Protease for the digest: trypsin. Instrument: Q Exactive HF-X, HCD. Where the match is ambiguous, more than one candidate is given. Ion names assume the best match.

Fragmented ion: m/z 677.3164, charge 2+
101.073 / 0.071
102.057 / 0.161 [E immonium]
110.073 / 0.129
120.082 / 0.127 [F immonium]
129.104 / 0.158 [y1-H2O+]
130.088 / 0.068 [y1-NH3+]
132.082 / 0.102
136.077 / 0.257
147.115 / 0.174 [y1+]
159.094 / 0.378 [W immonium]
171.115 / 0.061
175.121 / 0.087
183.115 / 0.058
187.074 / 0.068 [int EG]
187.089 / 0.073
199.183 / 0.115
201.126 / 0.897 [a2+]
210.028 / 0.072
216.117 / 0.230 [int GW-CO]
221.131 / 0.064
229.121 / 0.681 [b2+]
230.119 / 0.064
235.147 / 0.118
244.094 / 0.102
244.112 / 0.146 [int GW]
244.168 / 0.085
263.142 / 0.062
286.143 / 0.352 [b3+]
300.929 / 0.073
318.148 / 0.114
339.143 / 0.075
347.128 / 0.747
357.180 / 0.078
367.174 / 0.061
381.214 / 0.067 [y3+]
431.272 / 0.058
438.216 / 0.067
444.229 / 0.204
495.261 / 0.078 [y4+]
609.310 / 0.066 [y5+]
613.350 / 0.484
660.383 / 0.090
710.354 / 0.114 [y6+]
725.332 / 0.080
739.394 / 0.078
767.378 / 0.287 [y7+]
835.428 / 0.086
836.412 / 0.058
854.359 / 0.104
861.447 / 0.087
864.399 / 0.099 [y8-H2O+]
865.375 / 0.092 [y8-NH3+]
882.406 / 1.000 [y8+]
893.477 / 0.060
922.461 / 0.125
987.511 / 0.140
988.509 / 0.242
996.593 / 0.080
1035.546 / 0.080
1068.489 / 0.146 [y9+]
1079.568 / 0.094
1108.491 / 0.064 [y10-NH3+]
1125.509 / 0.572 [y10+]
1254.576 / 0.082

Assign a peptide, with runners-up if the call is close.
#1 VEGWN[Deamidated]GTNNSFK | confident

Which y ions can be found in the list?
y1, y3, y4, y5, y6, y7, y8, y9 and y10.

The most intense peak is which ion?
The identity of the m/z 882.406 peak is y8+: the last 8 residues (NGTNNSFK), charge 1+.